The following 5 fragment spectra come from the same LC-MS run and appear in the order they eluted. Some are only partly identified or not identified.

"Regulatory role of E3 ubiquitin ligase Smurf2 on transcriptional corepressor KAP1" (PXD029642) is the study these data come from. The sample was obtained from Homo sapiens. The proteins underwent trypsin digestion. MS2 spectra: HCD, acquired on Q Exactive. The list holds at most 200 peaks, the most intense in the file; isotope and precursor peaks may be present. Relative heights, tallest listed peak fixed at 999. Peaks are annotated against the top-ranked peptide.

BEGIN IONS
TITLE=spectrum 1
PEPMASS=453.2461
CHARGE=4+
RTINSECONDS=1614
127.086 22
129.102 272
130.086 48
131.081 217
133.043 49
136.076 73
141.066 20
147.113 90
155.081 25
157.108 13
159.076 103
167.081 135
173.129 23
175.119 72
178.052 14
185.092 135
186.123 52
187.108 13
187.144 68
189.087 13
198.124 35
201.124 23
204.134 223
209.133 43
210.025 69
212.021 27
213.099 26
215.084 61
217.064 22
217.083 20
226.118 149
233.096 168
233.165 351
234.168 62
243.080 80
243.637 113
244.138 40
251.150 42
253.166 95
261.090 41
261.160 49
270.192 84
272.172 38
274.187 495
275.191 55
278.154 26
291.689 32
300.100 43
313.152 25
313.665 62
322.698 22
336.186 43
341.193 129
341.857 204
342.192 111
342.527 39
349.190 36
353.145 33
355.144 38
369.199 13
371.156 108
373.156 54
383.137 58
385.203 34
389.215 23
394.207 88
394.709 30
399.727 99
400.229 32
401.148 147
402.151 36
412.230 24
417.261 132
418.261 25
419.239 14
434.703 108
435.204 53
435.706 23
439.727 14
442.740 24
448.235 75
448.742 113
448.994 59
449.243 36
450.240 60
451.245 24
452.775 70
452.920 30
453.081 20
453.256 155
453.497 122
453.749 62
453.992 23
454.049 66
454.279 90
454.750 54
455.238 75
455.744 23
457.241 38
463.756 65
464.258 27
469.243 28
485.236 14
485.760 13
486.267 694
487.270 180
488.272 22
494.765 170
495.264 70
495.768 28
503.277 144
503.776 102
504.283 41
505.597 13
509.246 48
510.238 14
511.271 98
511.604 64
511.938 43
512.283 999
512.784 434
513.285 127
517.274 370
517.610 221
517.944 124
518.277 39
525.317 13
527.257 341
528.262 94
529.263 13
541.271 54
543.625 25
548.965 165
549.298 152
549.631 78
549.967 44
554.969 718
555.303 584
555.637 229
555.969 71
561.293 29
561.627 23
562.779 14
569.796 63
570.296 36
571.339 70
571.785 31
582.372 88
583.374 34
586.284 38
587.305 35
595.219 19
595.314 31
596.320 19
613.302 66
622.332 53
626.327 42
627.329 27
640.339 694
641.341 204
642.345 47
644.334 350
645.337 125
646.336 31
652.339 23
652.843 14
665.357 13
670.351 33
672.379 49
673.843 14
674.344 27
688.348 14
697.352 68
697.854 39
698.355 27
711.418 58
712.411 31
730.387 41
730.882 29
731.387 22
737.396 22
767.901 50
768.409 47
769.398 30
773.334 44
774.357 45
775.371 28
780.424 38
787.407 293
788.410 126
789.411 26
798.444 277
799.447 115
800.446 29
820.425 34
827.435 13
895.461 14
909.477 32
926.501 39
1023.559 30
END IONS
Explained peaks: 127.086 [int PG-CO], 129.102 [y1-H2O], 130.086 [y1-NH3], 131.081 [int GT-CO], 141.066 [int GT-H2O], 147.113 [y1], 155.081 [int PG], 159.076 [int GT], 186.123 [y2-H2O], 187.108 [y2-NH3], 189.087 [int TD-CO], 198.124 [int PQ-CO], 204.134 [y2], 209.133 [b3++], 217.083 [int TD], 226.118 [int PQ], 233.165 [a2], 234.168 [a2 M+1], 251.150 [int LH], 261.160 [b2], 270.192 [int LR], 291.689 [y5++], 313.152 [int PQS], 341.193 [y3], 341.857 [y9+++], 342.192 [y9+++ M+1], 342.527 [y9+++ M+2], 371.156 [int PGTD], 385.203 [b7-H2O++], 394.207 [b7++], 394.709 [b7++ M+1], 399.727 [y7++], 400.229 [y7++ M+1], 412.230 [int RPGT], 417.261 [b3], 418.261 [b3 M+1], 448.742 [parent-H2O++++], 448.994 [parent-H2O++++ M+1], 449.243 [parent-H2O++++ M+2], 455.238 [y8-NH3++], 455.744 [y8-NH3++ M+1], 463.756 [y8++], 464.258 [y8++ M+1], 503.277 [y9-H2O++], 503.776 [y9-H2O++ M+1], 504.283 [y9-H2O++ M+2], 512.283 [y9++], 512.784 [y9++ M+1], 513.285 [y9++ M+2], 517.274 [y14+++], 517.610 [y14+++ M+1], 517.944 [y14+++ M+2], 518.277 [y14+++ M+3], 541.271 [b10-H2O++], 554.969 [y15+++], 555.303 [y15+++ M+1], 555.637 [y15+++ M+2], 555.969 [y15+++ M+3], 569.796 [y10++], 570.296 [y10++ M+1], 571.339 [b5], 582.372 [y5], 583.374 [y5 M+1], 672.379 [b6], 688.348 [y13-H2O++], 697.352 [y13++], 697.854 [y13++ M+1], 698.355 [y13++ M+2], 711.418 [y6], 769.398 [b7-H2O], 787.407 [b7], 788.410 [b7 M+1], 789.411 [b7 M+2], 798.444 [y7], 799.447 [y7 M+1], 800.446 [y7 M+2], 909.477 [y8-NH3], 926.501 [y8], 1023.559 [y9]
Interpretation: FLRPGTDPQSEKLHGK [99%]

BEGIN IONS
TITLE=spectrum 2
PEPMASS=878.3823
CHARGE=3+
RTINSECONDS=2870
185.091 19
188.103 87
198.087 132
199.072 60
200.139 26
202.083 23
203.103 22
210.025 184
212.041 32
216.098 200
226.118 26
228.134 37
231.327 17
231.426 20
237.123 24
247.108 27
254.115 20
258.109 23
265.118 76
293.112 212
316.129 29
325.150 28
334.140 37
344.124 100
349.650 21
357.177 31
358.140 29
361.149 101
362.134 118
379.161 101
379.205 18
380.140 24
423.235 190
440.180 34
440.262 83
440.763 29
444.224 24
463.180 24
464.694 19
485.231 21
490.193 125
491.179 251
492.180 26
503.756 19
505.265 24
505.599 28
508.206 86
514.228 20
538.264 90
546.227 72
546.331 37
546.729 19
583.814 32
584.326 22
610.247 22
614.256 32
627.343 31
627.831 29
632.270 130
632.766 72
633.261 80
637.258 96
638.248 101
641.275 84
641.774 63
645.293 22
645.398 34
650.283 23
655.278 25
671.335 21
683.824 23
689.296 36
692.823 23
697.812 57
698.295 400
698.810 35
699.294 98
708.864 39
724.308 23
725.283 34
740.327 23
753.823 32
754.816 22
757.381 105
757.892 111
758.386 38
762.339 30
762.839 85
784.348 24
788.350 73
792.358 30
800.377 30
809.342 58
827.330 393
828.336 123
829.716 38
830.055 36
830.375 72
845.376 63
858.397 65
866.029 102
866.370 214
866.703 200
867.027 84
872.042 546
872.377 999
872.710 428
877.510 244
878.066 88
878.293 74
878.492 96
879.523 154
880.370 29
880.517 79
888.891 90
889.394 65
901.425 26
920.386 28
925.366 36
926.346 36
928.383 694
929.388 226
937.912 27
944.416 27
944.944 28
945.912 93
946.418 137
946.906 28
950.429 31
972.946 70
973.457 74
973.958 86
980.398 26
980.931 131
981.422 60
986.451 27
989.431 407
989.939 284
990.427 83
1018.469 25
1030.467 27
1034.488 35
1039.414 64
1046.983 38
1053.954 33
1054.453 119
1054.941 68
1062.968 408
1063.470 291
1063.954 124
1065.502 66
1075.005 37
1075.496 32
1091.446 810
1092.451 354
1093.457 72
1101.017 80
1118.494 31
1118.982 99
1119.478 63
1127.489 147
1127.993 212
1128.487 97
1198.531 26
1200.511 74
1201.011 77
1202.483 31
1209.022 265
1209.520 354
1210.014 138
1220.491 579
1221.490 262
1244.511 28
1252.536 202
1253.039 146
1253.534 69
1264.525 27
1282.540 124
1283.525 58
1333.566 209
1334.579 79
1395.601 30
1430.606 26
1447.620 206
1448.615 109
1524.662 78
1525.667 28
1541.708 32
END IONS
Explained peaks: 188.103 [a2], 198.087 [b2-H2O], 199.072 [b2-NH3], 200.139 [int NL-CO], 202.083 [int SN], 216.098 [b2], 228.134 [int NL], 237.123 [int YT-CO], 247.108 [int YT-H2O], 265.118 [int YT], 293.112 [int YE], 349.650 [y5++], 357.177 [int NLE], 361.149 [b3-H2O], 362.134 [b3-NH3], 379.161 [b3], 423.235 [y3], 440.180 [int YEF], 464.694 [y7++], 490.193 [b4-H2O], 491.179 [b4-NH3], 492.180 [b4-NH3 M+1], 508.206 [b4], 538.264 [y4], 546.227 [y8++], 546.729 [y8++ M+1], 637.258 [b5-H2O], 638.248 [b5-NH3], 641.275 [b11-H2O++], 641.774 [b11-H2O++ M+1], 650.283 [b11++], 655.278 [b5], 697.812 [b12-H2O++], 698.295 [y5], 699.294 [y5 M+1], 724.308 [y11++], 725.283 [b6-NH3], 762.339 [b13-H2O++], 762.839 [b13-NH3++], 788.350 [y12++], 827.330 [y6], 828.336 [y6 M+1], 845.376 [y13++], 872.042 [parent-H2O+++], 872.377 [parent-NH3+++], 872.710 [parent-NH3+++ M+1], 880.370 [y14-NH3++], 888.891 [y14++], 889.394 [y14++ M+1], 925.366 [b8-H2O], 926.346 [b8-NH3], 928.383 [y7], 929.388 [y7 M+1], 945.912 [y15++], 946.418 [y15++ M+1], 980.931 [y16-NH3++], 989.431 [y16++], 989.939 [y16++ M+1], 1039.414 [b9-H2O], 1053.954 [y17-H2O++], 1054.453 [y17-NH3++], 1062.968 [y17++], 1063.470 [y17++ M+1], 1091.446 [y8], 1092.451 [y8 M+1], 1093.457 [y8 M+2], 1118.494 [y18-H2O++], 1118.982 [y18-NH3++], 1119.478 [y18-NH3++ M+1], 1127.489 [y18++], 1127.993 [y18++ M+1], 1128.487 [y18++ M+2], 1200.511 [y19-NH3++], 1201.011 [y19-NH3++ M+1], 1202.483 [y9-H2O], 1209.022 [y19++], 1209.520 [y19++ M+1], 1210.014 [y19++ M+2], 1220.491 [y9], 1221.490 [y9 M+1], 1252.536 [y20++], 1253.039 [y20++ M+1], 1253.534 [y20++ M+2], 1282.540 [b11-NH3], 1333.566 [y10], 1334.579 [y10 M+1], 1395.601 [b12-NH3], 1430.606 [y11-NH3], 1447.620 [y11], 1448.615 [y11 M+1], 1524.662 [b13-NH3], 1525.667 [b13-NH3 M+1], 1541.708 [b13]
Interpretation: QSYEFSNSNKNLEYTEC[Carbamidomethyl]DTFR isolated at M+1 [99%]

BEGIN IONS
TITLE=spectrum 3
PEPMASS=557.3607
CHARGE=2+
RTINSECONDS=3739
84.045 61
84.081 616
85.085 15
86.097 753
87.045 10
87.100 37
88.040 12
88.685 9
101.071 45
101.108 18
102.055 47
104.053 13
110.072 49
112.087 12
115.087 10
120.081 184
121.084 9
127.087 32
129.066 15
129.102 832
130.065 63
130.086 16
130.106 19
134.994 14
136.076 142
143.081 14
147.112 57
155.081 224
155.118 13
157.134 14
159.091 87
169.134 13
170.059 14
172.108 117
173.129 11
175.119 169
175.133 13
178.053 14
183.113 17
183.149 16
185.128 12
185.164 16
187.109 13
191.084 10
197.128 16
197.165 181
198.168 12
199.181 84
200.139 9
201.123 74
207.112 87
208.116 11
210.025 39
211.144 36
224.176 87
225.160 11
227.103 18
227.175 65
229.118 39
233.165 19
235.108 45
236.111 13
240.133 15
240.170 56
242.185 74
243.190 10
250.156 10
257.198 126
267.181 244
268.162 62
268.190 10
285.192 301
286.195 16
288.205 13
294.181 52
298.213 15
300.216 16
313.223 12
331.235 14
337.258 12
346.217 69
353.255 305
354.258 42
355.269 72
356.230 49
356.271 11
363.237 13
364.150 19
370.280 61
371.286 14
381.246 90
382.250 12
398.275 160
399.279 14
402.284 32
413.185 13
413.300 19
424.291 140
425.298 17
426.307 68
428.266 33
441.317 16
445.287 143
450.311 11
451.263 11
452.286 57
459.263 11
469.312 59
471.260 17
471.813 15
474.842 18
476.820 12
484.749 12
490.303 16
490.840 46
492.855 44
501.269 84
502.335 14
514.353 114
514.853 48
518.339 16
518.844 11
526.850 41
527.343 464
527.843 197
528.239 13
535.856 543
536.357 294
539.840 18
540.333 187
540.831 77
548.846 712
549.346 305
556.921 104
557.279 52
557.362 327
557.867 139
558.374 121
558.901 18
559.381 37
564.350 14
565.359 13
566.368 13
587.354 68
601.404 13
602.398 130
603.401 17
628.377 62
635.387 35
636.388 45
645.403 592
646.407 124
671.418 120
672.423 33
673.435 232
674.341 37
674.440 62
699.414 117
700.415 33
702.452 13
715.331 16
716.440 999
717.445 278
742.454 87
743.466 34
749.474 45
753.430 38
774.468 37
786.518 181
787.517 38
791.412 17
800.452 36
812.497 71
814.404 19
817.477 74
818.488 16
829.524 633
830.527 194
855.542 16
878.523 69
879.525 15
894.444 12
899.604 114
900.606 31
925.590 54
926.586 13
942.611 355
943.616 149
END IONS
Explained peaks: 84.081 [imm(K-NH3)], 85.085 [imm(K-NH3) M+1], 86.097 [imm(L/I)], 87.100 [imm(L/I) M+1], 101.108 [imm(K)], 112.087 [imm(R-NH3)], 172.108 [b1], 175.119 [y1], 240.170 [b4-H2O++], 257.198 [a2], 267.181 [b2-H2O], 268.162 [b2-NH3], 285.192 [b2], 286.195 [b2 M+1], 288.205 [y2], 370.280 [a3], 371.286 [a3 M+1], 381.246 [b3-NH3], 382.250 [b3-NH3 M+1], 398.275 [b3], 399.279 [b3 M+1], 548.846 [parent-NH3++], 549.346 [parent-NH3++ M+1], 557.362 [parent++], 557.867 [parent++ M+1], 699.414 [y6-NH3], 700.415 [y6-NH3 M+1], 716.440 [y6], 717.445 [y6 M+1], 812.497 [y7-NH3], 829.524 [y7], 830.527 [y7 M+1], 925.590 [y8-NH3], 926.586 [y8-NH3 M+1], 942.611 [y8], 943.616 [y8 M+1]
Interpretation: [Carbamyl]-KLLVNKSIR [50%] or K[Carbamyl]LLVNKSIR [40%]
Localization is not certain.

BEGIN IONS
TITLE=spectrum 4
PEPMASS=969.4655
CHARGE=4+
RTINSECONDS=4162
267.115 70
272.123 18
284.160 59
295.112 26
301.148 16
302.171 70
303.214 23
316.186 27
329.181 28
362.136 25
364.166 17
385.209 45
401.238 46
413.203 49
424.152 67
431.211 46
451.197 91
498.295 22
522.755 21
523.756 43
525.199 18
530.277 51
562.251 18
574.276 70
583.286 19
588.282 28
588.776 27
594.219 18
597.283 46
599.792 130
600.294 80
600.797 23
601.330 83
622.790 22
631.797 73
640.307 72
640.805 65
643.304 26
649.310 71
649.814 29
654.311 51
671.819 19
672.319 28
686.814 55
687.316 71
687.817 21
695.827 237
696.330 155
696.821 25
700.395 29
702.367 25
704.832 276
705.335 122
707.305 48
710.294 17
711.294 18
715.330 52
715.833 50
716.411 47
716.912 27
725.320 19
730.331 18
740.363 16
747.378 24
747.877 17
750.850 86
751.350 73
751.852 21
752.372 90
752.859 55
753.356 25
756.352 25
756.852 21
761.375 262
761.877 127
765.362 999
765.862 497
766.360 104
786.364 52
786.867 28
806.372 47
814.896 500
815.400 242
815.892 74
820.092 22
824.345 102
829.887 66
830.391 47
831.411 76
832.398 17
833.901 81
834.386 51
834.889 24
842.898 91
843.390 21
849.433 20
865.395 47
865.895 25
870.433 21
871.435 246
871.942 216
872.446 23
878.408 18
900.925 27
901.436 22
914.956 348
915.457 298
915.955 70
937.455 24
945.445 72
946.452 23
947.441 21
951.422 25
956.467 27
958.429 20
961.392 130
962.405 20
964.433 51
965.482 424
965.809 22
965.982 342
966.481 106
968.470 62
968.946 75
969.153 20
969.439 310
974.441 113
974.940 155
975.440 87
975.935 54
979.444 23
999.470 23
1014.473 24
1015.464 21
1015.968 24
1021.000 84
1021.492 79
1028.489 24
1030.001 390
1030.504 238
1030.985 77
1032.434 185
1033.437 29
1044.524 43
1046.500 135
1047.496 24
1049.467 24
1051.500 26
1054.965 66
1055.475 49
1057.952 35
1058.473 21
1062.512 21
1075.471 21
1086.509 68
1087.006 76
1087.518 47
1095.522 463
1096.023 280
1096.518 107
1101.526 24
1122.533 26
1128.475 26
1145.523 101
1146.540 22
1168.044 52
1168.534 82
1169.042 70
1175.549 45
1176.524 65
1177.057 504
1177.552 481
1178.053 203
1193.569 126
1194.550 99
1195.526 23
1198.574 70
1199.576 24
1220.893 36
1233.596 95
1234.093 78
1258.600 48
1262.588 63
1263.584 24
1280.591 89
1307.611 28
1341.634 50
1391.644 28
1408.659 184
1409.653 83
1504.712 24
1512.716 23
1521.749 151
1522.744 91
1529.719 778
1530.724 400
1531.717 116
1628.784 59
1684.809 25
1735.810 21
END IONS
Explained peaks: 267.115 [int YM-CO], 272.123 [int PSS], 284.160 [int VPS], 295.112 [int YM], 302.171 [int TSL], 316.186 [b3], 329.181 [int SQI], 362.136 [int MET], 364.166 [y3], 385.209 [int PSSI], 401.238 [int TSLV], 424.152 [int YME], 431.211 [int ETSL], 451.197 [y4], 498.295 [int PSSII], 523.756 [b9++], 525.199 [int YMET], 574.276 [b5], 588.282 [b10-H2O++], 597.283 [b10++], 631.797 [b11-H2O++], 695.827 [b12-H2O++], 696.330 [b12-H2O++ M+1], 702.367 [b6], 704.832 [b12++], 705.335 [b12++ M+1], 710.294 [y6], 711.294 [y6 M+1], 752.372 [b13-H2O++], 752.859 [b13-NH3++], 753.356 [b13-NH3++ M+1], 756.352 [y14-H2O++], 756.852 [y14-H2O++ M+1], 761.375 [b13++], 761.877 [b13++ M+1], 765.362 [y14++], 765.862 [y14++ M+1], 766.360 [y14++ M+2], 806.372 [y15-NH3++], 814.896 [y15++], 815.400 [y15++ M+1], 824.345 [y7], 831.411 [b7], 833.901 [b14-H2O++], 834.386 [b14-NH3++], 834.889 [b14-NH3++ M+1], 842.898 [b14++], 871.435 [y16++], 871.942 [y16++ M+1], 872.446 [y16++ M+2], 914.956 [y17++], 915.457 [y17++ M+1], 915.955 [y17++ M+2], 945.445 [b8], 946.452 [b8 M+1], 956.467 [y18-H2O++], 961.392 [y8], 964.433 [b16-NH3++], 965.482 [y18++], 965.982 [y18++ M+1], 966.481 [y18++ M+2], 1014.473 [b17-H2O++], 1021.000 [y19-H2O++], 1028.489 [b9-H2O], 1030.001 [y19++], 1030.504 [y19++ M+1], 1032.434 [y9], 1033.437 [y9 M+1], 1046.500 [b9], 1047.496 [b9 M+1], 1058.473 [b18-NH3++], 1086.509 [y20-H2O++], 1087.006 [y20-H2O++ M+1], 1095.522 [y20++], 1096.023 [y20++ M+1], 1096.518 [y20++ M+2], 1145.523 [y10], 1168.044 [y21-H2O++], 1175.549 [b10-H2O], 1176.524 [b10-NH3], 1177.057 [y21++], 1177.552 [y21++ M+1], 1178.053 [y21++ M+2], 1193.569 [b10], 1233.596 [y22++], 1234.093 [y22++ M+1], 1258.600 [y11], 1262.588 [b11-H2O], 1263.584 [b11-H2O M+1], 1280.591 [b11], 1391.644 [b12-NH3], 1408.659 [b12], 1409.653 [b12 M+1], 1504.712 [b13-NH3], 1521.749 [b13], 1522.744 [b13 M+1], 1529.719 [y14], 1530.724 [y14 M+1], 1531.717 [y14 M+2], 1628.784 [y15], 1684.809 [b14]
Interpretation: TLTEEKENTFSQIYMETSLVPSSIIAHNC[Carbamidomethyl]VSC[Carbamidomethyl]GK isolated at M+1 [99%]

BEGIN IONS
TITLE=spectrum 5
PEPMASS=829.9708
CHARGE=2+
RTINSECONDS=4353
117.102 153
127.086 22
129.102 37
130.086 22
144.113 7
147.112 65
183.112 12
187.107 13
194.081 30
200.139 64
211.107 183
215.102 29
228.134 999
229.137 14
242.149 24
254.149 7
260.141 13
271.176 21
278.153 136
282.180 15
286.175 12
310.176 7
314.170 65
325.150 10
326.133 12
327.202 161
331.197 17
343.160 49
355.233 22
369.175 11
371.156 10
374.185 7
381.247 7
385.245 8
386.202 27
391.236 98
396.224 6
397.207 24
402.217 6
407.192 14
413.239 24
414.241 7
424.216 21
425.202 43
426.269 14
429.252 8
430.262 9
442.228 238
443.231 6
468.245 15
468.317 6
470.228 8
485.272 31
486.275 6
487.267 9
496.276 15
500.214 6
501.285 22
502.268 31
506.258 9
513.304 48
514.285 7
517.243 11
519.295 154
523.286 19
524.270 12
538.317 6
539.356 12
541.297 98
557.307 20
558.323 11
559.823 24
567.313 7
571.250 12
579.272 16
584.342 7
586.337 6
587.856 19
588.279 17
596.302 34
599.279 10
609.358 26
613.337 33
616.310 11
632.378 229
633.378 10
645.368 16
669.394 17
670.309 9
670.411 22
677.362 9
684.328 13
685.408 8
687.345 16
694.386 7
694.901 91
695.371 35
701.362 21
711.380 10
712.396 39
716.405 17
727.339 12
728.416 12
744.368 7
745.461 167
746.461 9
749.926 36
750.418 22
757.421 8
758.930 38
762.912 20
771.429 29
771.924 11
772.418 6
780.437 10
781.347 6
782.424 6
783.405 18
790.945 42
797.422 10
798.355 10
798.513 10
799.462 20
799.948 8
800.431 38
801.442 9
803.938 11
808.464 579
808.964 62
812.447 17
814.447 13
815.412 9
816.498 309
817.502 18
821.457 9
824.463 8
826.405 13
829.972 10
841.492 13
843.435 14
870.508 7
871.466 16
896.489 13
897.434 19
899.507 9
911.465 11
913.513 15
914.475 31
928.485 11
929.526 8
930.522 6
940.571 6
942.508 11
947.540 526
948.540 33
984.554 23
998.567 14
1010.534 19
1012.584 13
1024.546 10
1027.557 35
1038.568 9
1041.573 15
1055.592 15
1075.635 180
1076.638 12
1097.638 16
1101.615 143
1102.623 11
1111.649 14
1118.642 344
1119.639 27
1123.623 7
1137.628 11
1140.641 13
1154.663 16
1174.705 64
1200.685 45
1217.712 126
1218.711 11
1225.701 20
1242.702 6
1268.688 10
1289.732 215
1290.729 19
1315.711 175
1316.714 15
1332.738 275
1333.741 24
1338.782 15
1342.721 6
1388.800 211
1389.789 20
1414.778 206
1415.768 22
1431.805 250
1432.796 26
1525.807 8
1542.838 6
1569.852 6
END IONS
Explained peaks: 129.102 [y1-H2O], 130.086 [y1-NH3], 147.112 [y1], 187.107 [int VD-CO], 200.139 [a2], 211.107 [b2-NH3], 215.102 [int VD], 228.134 [b2], 229.137 [b2 M+1], 242.149 [int LQ], 260.141 [y2-H2O], 271.176 [int VK[Carbamyl]], 278.153 [y2], 310.176 [b3-NH3], 314.170 [int VDV], 327.202 [b3], 343.160 [int QVD], 355.233 [int ILQ], 374.185 [int K[Carbamyl]MA], 386.202 [int DVK[Carbamyl]], 391.236 [y3], 402.217 [int VK[Carbamyl]M], 424.216 [b4-H2O], 425.202 [b4-NH3], 426.269 [int AILQ], 429.252 [int MAIL], 442.228 [b4], 443.231 [b4 M+1], 468.317 [int ILQI], 485.272 [int VDVK[Carbamyl]], 486.275 [int LQIM], 487.267 [int K[Carbamyl]MAI], 501.285 [y4-H2O], 502.268 [y4-NH3], 513.304 [a5], 514.285 [b9++], 517.243 [int DVK[Carbamyl]M], 519.295 [y4], 523.286 [b5-H2O], 524.270 [b5-NH3], 541.297 [b5], 559.823 [y9++], 609.358 [y10++], 632.378 [y5], 633.378 [y5 M+1], 694.386 [b6-H2O], 695.371 [b6-NH3], 712.396 [b6], 716.405 [y12++], 745.461 [y6], 746.461 [y6 M+1], 771.429 [y13-H2O++], 771.924 [y13-H2O++ M+1], 780.437 [y13++], 816.498 [y7], 817.502 [y7 M+1], 821.457 [parent-NH3++], 826.405 [b7-NH3], 829.972 [parent++], 843.435 [b7], 914.475 [b8], 947.540 [y8], 948.540 [y8 M+1], 1010.534 [b9-NH3], 1027.557 [b9], 1101.615 [y9-NH3], 1102.623 [y9-NH3 M+1], 1118.642 [y9], 1119.639 [y9 M+1], 1123.623 [b10-NH3], 1140.641 [b10], 1200.685 [y10-NH3], 1217.712 [y10], 1218.711 [y10 M+1], 1268.688 [b11], 1315.711 [y11-NH3], 1316.714 [y11-NH3 M+1], 1332.738 [y11], 1333.741 [y11 M+1], 1414.778 [y12-NH3], 1431.805 [y12], 1542.838 [y13-NH3]
Interpretation: VQVDVK[Carbamyl]MAILQIMK [90%]